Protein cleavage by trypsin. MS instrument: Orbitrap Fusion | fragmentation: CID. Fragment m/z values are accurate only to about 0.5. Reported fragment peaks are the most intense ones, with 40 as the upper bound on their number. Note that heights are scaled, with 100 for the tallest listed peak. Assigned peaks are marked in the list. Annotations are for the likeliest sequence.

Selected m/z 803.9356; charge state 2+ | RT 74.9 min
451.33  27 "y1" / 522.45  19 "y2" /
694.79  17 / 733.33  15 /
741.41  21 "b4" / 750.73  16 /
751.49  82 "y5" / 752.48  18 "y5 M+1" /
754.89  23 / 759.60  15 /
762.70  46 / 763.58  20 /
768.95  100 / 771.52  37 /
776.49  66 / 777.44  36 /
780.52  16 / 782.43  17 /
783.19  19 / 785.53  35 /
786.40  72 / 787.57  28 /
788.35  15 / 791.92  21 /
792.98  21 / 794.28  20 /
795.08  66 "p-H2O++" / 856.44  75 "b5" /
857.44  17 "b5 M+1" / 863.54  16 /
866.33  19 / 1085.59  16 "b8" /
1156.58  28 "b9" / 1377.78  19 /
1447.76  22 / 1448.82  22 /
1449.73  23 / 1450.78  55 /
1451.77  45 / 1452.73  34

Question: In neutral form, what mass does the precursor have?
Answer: Neutral mass: 1605.857 Da; formula: (m/z − 1.00728) × 2.

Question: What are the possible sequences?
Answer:
1. (+304.21)-SYGEDGTAAK(+304.21) | confident

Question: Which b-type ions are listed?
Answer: b4, b5, b8 and b9.

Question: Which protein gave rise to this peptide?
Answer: Midasin (MDN1, Q9NU22), residues 4587 to 4596.

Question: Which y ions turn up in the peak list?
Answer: y1, y2 and y5.

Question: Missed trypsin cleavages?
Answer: Missed sites: 0.